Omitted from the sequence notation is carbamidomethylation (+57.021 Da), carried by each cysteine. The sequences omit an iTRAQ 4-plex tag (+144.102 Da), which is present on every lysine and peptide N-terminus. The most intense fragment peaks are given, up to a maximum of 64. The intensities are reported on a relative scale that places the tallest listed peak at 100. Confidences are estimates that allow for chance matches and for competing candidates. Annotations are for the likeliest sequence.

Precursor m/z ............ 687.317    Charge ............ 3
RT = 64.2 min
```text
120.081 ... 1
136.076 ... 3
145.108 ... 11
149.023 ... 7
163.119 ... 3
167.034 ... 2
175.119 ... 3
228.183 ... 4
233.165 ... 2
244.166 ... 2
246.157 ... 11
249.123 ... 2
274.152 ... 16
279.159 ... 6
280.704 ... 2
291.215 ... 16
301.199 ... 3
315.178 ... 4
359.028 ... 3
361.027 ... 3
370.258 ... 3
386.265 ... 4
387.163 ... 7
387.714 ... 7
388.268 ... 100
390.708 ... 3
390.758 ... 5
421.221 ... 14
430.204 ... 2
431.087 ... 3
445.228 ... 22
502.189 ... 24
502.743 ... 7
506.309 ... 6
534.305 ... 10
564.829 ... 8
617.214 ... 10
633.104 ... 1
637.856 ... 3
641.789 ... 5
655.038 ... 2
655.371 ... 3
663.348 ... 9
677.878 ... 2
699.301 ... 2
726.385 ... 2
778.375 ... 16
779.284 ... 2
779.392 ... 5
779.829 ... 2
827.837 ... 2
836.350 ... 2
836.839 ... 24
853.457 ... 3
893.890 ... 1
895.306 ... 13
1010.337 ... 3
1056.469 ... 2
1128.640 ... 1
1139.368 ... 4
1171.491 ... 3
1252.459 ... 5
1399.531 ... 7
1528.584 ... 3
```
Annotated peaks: y1 +K 291.215, y2 +P 388.268, y5 2+ +RDD 387.714, y6 2+ +D 445.228, y7 2+ +D 502.743, y9 2+ +YD 641.789, y10 2+ +D 699.301, y13 2+ +FLE 893.890, b1 +E 274.152, b2 +F 421.221, b3 +L 534.305, b4 +E 663.348, b5 +D 778.375, b7 +YD 1056.469, b8 +D 1171.491, b12 2+ 836.839, y2-H2O 370.258, b12-H2O 2+ 827.837, a1 246.157, a3 506.309, internal DDR 387.163, internal DDDR 502.189, Imm-F 120.081, Imm-Y 136.076, cleaved tag 145.108
Assignment: EFLEDYDDDRDDPK (prob. 99%)
Intensity explained: 69% | Bonds covered: 10 of 13 | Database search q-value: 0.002 | Species: Homo sapiens | Measured neutral mass: 2058.929 Da | Order taken from the database: Y6-D7, R10-D12

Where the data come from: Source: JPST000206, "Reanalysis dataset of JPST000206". The sample originates from Homo sapiens. Quantitative phosphoproteomics comparing a metastatic clone of the colorectal cancer cell line HCT116 with its non-metastatic parent clone. Sample details: strain: HCT116; material: cells; extract: IMAC phosphopeptide enrichment; itraq mix: metastatic clone (116, 117) and non-metastatic parent clone (114, 115). Proteolysis was carried out with trypsin. The mass spectrometer used for acquisition was LTQ Orbitrap Velos.